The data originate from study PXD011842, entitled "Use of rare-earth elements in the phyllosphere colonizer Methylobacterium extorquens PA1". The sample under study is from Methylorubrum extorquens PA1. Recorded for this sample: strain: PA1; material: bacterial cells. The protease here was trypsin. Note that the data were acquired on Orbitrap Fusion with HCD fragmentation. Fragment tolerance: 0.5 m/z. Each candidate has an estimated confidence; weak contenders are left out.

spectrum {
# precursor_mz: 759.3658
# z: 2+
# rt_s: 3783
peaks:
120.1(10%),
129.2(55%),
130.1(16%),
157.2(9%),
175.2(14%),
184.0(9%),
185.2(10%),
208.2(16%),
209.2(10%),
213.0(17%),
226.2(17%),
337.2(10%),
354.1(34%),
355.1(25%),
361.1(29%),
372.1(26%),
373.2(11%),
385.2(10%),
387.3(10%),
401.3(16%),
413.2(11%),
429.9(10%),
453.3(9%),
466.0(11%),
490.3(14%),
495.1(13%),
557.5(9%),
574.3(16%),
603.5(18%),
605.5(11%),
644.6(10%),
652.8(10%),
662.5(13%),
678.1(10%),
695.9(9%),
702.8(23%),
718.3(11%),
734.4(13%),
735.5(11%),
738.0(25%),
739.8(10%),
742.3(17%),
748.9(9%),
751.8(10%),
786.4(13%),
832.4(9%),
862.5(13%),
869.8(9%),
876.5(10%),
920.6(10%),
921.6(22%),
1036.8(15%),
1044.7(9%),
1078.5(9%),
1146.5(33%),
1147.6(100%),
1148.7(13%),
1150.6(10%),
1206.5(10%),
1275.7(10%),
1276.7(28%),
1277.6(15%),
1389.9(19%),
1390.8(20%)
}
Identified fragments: 175.2 [y1 +R]; 361.1 [y2 +W]; 490.3 [y3 +E]; 603.5 [y4 +L]; 734.4 [y5 +M]; 920.6 [y6 +W]; 1146.5 [y8 +PE]; 1275.7 [y9 +E]; 1389.9 [y10 +N]; 372.1 [b3 +KNE]; 157.2 [y1-H2O]; 226.2 [b2-NH3]; 354.1 [b3-H2O]; 1390.8 [y10 M+1]
Suggested sequence: KNEPEWMLEWR - high
PTMs: none; Elemental formula: C69H100N18O19S; Calculated mass: 1516.7133 Da; Precursor error: +2.5 ppm; Measured neutral mass: 1516.717 Da; Stretches of unproven order: P4-E5